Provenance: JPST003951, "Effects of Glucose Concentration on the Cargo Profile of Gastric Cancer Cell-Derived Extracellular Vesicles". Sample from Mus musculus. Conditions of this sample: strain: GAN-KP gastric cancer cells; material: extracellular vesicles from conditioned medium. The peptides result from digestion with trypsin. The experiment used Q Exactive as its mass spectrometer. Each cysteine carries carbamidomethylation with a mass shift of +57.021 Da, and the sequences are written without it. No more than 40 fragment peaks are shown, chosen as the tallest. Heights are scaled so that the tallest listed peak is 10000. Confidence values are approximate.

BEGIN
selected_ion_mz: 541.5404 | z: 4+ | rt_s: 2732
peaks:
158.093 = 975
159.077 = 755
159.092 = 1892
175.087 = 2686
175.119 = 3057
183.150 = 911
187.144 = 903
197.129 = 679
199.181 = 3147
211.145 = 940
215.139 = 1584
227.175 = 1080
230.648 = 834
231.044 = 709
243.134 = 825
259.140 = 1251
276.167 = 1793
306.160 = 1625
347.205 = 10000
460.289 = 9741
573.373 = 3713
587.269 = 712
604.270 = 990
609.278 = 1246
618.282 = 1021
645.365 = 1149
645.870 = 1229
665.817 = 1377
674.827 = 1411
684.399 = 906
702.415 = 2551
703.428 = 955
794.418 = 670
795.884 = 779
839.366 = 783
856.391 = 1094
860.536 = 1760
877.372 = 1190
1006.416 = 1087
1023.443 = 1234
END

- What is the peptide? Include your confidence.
  KAM[Oxidation]EGAGTDEKTLIEILATR - 99%

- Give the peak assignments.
  158.093: y1-NH3 | 159.077: internal-GT | 175.119: y1 | 187.144: internal-TL-CO | 197.129: internal-TL-H2O | 199.181: internal-LI-CO | 215.139: internal-TL | 227.175: internal-LI | 230.648: y4++ | 243.134: internal-IE | 259.140: y2-NH3 | 276.167: y2 | 347.205: y3 | 460.289: y4 | 573.373: y5 | 609.278: b12-H2O++ | 618.282: b12++ | 665.817: b13-H2O++ | 674.827: b13++ | 684.399: y6-H2O | 702.415: y6 | 795.884: b15++ | 877.372: b9 | 1006.416: b10

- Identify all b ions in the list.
  b9, b10, b12, b13 and b15.

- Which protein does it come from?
  Annexin A6 (Anxa6, P14824), residues 446 to 465; the same sequence is also encoded elsewhere (other genes: 1).

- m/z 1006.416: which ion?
  The signal at m/z 1006.416 is annotated b10: the first 10 residues (KAMEGAGTDE), charge 1+.